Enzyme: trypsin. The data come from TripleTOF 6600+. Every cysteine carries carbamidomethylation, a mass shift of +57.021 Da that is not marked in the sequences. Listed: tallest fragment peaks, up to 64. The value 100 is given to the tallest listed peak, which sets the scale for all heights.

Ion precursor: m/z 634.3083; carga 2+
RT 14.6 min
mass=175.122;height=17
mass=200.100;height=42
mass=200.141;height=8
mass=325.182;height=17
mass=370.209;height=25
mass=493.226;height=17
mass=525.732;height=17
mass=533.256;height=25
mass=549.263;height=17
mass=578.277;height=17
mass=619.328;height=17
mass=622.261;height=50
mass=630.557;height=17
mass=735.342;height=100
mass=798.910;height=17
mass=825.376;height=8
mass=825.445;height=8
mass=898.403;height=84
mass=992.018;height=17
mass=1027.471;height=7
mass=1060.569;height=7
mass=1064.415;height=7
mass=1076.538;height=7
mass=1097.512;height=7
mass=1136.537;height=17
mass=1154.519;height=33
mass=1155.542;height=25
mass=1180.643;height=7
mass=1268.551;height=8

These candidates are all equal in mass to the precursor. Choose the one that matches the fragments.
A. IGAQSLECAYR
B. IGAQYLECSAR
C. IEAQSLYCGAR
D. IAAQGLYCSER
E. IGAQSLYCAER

Answer: B, IGAQYLECSAR. b and y ion matches: 6 for A, 9 for B, 2 for C, 2 for D and 6 for E.

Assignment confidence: 99%
Assignments:
175.122: y_1
370.209: b_4
493.226: y_4
549.263: y_9++
622.261: y_5
735.342: y_6
898.403: y_7
1097.512: y_9
1136.537: y_10-H2O
1154.519: y_10